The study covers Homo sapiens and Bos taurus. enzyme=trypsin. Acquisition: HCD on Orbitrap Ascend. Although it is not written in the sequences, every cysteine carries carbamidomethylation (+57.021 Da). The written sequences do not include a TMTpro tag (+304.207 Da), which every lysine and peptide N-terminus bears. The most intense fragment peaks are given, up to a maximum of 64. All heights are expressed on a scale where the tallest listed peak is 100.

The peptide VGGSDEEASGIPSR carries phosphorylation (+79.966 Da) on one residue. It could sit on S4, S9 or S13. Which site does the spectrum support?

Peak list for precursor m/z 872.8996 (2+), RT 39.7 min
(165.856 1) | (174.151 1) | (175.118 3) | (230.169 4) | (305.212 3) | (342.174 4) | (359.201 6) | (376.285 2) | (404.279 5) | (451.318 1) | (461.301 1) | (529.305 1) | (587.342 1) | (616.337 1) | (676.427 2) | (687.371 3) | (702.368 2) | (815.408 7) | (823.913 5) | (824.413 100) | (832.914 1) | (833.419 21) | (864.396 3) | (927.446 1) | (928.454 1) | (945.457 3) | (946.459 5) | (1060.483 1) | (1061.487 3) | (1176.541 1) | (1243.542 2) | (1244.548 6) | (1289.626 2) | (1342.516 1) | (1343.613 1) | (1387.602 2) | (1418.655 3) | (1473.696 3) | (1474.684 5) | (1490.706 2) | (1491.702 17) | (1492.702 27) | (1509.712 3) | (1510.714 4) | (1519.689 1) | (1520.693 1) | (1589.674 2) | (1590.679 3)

Looking at y6+ at 616.337, y7+ at 687.371 and y9+ at 945.457, the match is with S4, not with S9. There is a fit between y3+ at 359.201, y7+ at 687.371 and y9+ at 945.457 and S4, and none between y3+ at 359.201, y7+ at 687.371 and y9+ at 945.457 and S13. The modification sits at S4, so the peptide is VGGS[Phospho]DEEASGIPSR.

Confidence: very high
Labelled peaks: 359.201: y3+, 823.913: p-H3PO4++, 404.279: b1+, 342.174: y3-NH3+, 175.118: y1+, 945.457: y9+, 687.371: y7+, 305.212: intact tag, 376.285: a1+, 1243.542: y13-H3PO4+, 702.368: b5-H3PO4+, 616.337: y6+, 1060.483: y10+, 928.454: y9-H2O+ iso1, 587.342: b4-H3PO4+, 529.305: y5+, 461.301: b2+, 927.446: y9-H2O+